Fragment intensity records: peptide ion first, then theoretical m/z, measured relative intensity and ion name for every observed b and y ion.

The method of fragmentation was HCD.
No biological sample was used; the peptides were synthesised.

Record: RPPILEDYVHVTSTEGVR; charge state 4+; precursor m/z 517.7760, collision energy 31
(175.119, 8) [y1] / (176.111, 6) [b3^2+] / (232.653, 1) [b4^2+] / (254.161, 40) [b2] /
(274.187, 1) [y2] / (281.153, 1) [y5^2+] / (289.195, 2) [b5^2+] / (331.209, 22) [y3] /
(351.214, 4) [b3] / (353.716, 3) [b6^2+] / (460.251, 13) [y4] / (464.298, 100) [b4] /
(492.761, 1) [b8^2+] / (493.257, 32) [y9^2+] / (535.602, 1) [y14^3+] / (542.295, 1) [b9^2+] /
(542.791, 7) [y10^2+] / (561.299, 6) [y5] / (577.382, 27) [b5] / (605.648, 1) [y16^3+] /
(610.825, 7) [b10^2+] / (624.323, 9) [y11^2+] / (648.331, 10) [y6] / (660.359, 4) [b11^2+] /
(681.836, 26) [y12^2+] / (706.425, 3) [b6] / (710.883, 3) [b12^2+] / (746.357, 32) [y13^2+] /
(749.379, 35) [y7] / (754.399, 1) [b13^2+] / (802.899, 14) [y14^2+] / (821.452, 3) [b7] /
(848.447, 23) [y8] / (859.441, 1) [y15^2+] / (984.515, 1) [b8] / (985.506, 20) [y9] /
(1083.583, 3) [b9] / (1084.575, 4) [y10] / (1220.642, 1) [b10] / (1247.638, 1) [y11] /
(1362.665, 1) [y12]

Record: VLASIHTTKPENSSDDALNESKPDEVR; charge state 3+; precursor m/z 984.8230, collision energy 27
(175.119, 18) [y1] / (213.160, 27) [b2] / (274.187, 71) [y2] / (284.197, 15) [b3] /
(371.229, 13) [b4] / (403.230, 34) [y3] / (484.313, 9) [b5] / (537.265, 17) [y9^2+] /
(593.807, 15) [y10^2+] / (615.310, 100) [y5] / (621.372, 30) [b6] / (629.325, 24) [y11^2+] /
(686.839, 20) [y12^2+] / (722.420, 20) [b7] / (743.405, 19) [y6] / (790.899, 17) [b15^2+] /
(823.467, 16) [b8] / (830.437, 54) [y7] / (848.413, 21) [b16^2+] / (883.931, 23) [b17^2+] /
(940.473, 21) [b18^2+] / (951.562, 48) [b9] / (959.479, 24) [y8] / (997.495, 15) [b19^2+] /
(1001.453, 86) [y18^2+] / (1062.016, 22) [b20^2+] / (1065.501, 17) [y19^2+] / (1073.522, 47) [y9] /
(1105.532, 13) [b21^2+] / (1116.025, 31) [y20^2+] / (1169.580, 40) [b22^2+] / (1186.606, 15) [y10] /
(1235.078, 59) [y22^2+] / (1257.643, 20) [y11] / (1275.620, 13) [b24^2+] / (1340.141, 23) [b25^2+] /
(1372.670, 12) [y12] / (1574.729, 10) [y14] / (1580.792, 9) [b15] / (1695.818, 9) [b16]

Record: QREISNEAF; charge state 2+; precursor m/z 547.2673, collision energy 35
(166.086, 100) [y1] / (237.123, 27) [y2] / (264.150, 1) [b4^2+] / (285.167, 7) [b2] /
(307.666, 2) [b5^2+] / (364.688, 5) [b6^2+] / (366.166, 1) [y3] / (414.210, 14) [b3] /
(429.209, 15) [b7^2+] / (464.728, 1) [b8^2+] / (480.209, 1) [y4] / (527.294, 22) [b4] /
(614.326, 22) [b5] / (680.325, 1) [y6] / (728.369, 57) [b6] / (857.411, 62) [b7] /
(928.448, 14) [b8] / (965.469, 1) [y8]

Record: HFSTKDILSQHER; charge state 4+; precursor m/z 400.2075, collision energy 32
(175.119, 43) [y1] / (221.114, 23) [y3^2+] / (257.137, 48) [y6^3+] / (285.135, 94) [b2] /
(304.162, 45) [y2] / (328.659, 27) [y5^2+] / (358.672, 24) [b6^2+] / (372.167, 19) [b3] /
(385.201, 43) [y6^2+] / (415.214, 15) [b7^2+] / (441.220, 69) [y3] / (473.214, 7) [b4] /
(499.257, 12) [y8^2+] / (569.279, 28) [y4] / (601.309, 4) [b5] / (656.311, 100) [y5] /
(716.336, 4) [b6] / (769.395, 56) [y6]

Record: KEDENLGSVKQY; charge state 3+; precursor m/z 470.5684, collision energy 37
(182.081, 53) [y1] / (258.145, 15) [b2] / (269.155, 2) [y4^2+] / (310.140, 31) [y2] /
(373.172, 32) [b3] / (438.235, 62) [y3] / (502.214, 42) [b4] / (537.303, 15) [y4] /
(616.257, 100) [b5] / (624.335, 14) [y5] / (681.357, 30) [y6] / (729.341, 6) [b6] /
(786.363, 4) [b7] / (873.395, 2) [b8] / (972.463, 3) [b9]

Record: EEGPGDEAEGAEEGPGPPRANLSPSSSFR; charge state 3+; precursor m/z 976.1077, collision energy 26
(175.119, 3) [y1] / (259.092, 20) [b2] / (316.114, 2) [b3] / (322.187, 1) [y2] /
(340.672, 2) [y6^2+] / (384.188, 1) [y7^2+] / (409.219, 1) [y3] / (413.167, 1) [b4] /
(470.188, 10) [b5] / (496.251, 1) [y4] / (583.283, 1) [y5] / (585.215, 1) [b6] /
(611.320, 1) [y11^2+] / (659.847, 5) [y12^2+] / (680.336, 10) [y6] / (708.373, 24) [y13^2+] /
(714.258, 8) [b7] / (736.884, 5) [y14^2+] / (785.295, 4) [b8] / (785.410, 35) [y15^2+] /
(813.921, 69) [y16^2+] / (878.442, 30) [y17^2+] / (880.452, 2) [y8] / (914.337, 8) [b9] /
(942.964, 38) [y18^2+] / (971.359, 2) [b10] / (978.482, 18) [y19^2+] / (994.495, 2) [y9] /
(1006.993, 100) [y20^2+] / (1065.532, 2) [y10] / (1071.514, 54) [y21^2+] / (1080.477, 1) [b22^2+] /
(1107.033, 54) [y22^2+] / (1171.439, 1) [b12] / (1300.481, 2) [b13] / (1334.615, 9) [y27^2+] /
(1357.503, 1) [b14]

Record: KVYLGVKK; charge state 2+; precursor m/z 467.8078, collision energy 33
(147.113, 39) [y1] / (228.171, 11) [b2] / (275.208, 26) [y2] / (374.276, 4) [y3] /
(431.298, 24) [y4] / (504.318, 10) [b4] / (544.382, 20) [y5] / (561.340, 5) [b5] /
(660.408, 11) [b6] / (707.445, 100) [y6] / (788.503, 9) [b7] / (806.513, 63) [y7]

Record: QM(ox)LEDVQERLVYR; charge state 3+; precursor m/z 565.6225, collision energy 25
(175.119, 2) [y1] / (276.101, 5) [b2] / (353.722, 4) [y5^2+] / (418.243, 4) [y6^2+] /
(482.272, 18) [y7^2+] / (531.806, 39) [y8^2+] / (589.320, 71) [y9^2+] / (653.841, 75) [y10^2+] /
(710.383, 100) [y11^2+] / (783.901, 8) [y12^2+]

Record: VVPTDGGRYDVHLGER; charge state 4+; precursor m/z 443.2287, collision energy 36
(175.119, 94) [y1] / (181.095, 7) [y3^2+] / (199.144, 33) [b2] / (306.167, 39) [y5^2+] /
(355.701, 7) [y6^2+] / (361.183, 42) [y3] / (420.214, 10) [y11^3+] / (458.557, 7) [y12^3+] /
(474.267, 61) [y4] / (611.326, 27) [y5] / (629.818, 100) [y11^2+] / (687.331, 75) [y12^2+] /
(710.394, 43) [y6] / (737.855, 76) [y13^2+] / (988.485, 8) [y8]

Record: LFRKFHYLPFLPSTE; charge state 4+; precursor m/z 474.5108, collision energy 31
(148.060, 40) [y1] / (249.108, 20) [y2] / (261.160, 2) [b2] / (336.140, 4) [y3] /
(401.566, 9) [b9^3+] / (415.245, 8) [b6^2+] / (417.261, 2) [b3] / (433.193, 24) [y4] /
(450.589, 1) [b10^3+] / (496.777, 27) [b7^2+] / (546.277, 5) [y5] / (553.319, 77) [b8^2+] /
(601.845, 20) [b9^2+] / (675.380, 100) [b10^2+] / (731.922, 50) [b11^2+] / (829.483, 2) [b6] /
(992.547, 3) [b7] / (1105.630, 10) [b8]

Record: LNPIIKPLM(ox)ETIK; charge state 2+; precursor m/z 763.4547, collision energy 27
(147.113, 5) [y1] / (228.134, 12) [b2] / (260.197, 2) [y2] / (325.187, 9) [b3] /
(438.271, 13) [b4] / (544.823, 3) [y9^2+] / (551.355, 6) [b5] / (649.891, 100) [y11^2+] /
(706.913, 10) [y12^2+] / (847.459, 26) [y7] / (975.554, 18) [y8] / (1088.638, 13) [y9] /
(1298.775, 7) [y11]

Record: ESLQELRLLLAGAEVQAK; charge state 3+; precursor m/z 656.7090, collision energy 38
(147.113, 78) [y1] / (217.082, 31) [b2] / (218.150, 42) [y2] / (346.208, 47) [y3] /
(445.277, 46) [y4] / (485.272, 21) [b8^2+] / (574.320, 36) [y5] / (645.357, 22) [y6] /
(691.430, 22) [y13^2+] / (702.378, 100) [y7] / (755.951, 31) [y14^2+] / (773.415, 84) [y8] /
(856.452, 32) [b7] / (886.499, 54) [y9] / (969.536, 33) [b8] / (1082.620, 29) [b9]